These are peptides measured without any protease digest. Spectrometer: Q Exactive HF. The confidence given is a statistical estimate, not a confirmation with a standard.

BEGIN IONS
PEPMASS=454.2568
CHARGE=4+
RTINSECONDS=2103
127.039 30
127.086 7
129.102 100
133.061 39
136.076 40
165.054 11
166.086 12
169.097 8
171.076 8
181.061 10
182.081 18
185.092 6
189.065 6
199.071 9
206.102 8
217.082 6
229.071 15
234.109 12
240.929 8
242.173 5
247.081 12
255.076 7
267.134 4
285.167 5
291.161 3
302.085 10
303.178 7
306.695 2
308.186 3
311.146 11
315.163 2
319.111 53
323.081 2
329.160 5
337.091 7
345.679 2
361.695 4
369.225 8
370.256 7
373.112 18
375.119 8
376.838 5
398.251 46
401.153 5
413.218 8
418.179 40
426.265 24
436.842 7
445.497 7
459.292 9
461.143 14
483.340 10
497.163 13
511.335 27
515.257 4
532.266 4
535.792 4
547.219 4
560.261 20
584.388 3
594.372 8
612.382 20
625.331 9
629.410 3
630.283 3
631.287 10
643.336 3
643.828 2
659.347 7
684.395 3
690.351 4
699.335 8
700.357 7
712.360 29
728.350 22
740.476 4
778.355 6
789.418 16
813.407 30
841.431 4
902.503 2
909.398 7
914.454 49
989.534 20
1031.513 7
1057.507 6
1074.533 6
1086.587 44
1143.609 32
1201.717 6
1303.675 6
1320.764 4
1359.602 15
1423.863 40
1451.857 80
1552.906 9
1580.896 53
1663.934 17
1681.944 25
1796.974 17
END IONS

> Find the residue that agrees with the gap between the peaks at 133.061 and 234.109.
The step is 101.048; threonine (T) has residue mass 101.048 and matches it.

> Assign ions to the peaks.
133.061 (y1 +N) | 234.109 (y2 +T) | 1074.533 (y9) | 1303.675 (y11 +TK) | 285.167 (b3 +GRA) | 398.251 (b4 +I) | 511.335 (b5 +I) | 612.382 (b6 +T) | 306.695 (b6++) | 740.476 (b7 +K) | 1201.717 (b11) | 1451.857 (b13 +IH) | 1580.896 (b14 +E) | 1681.944 (b15 +T) | 217.082 (y2-NH3) | 1057.507 (y9-NH3) | 643.336 (y11-H2O++) | 643.828 (y11-NH3++) | 594.372 (b6-H2O) | 1663.934 (b15-H2O) | 370.256 (a4) | 483.340 (a5) | 584.388 (a6) | 1423.863 (a13) | 1552.906 (a14)

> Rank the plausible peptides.
GRAIITKSFARIHETN
Match confidence: very strong, 99%
Also possible: nothing close

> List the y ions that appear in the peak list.
y1, y2, y9 and y11.

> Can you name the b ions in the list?
b3, b4, b5, b6, b7, b11, b13, b14 and b15.

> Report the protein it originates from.
Aconitate hydratase, mitochondrial (ACO2, Q99798, Homo sapiens), residues 683 to 698.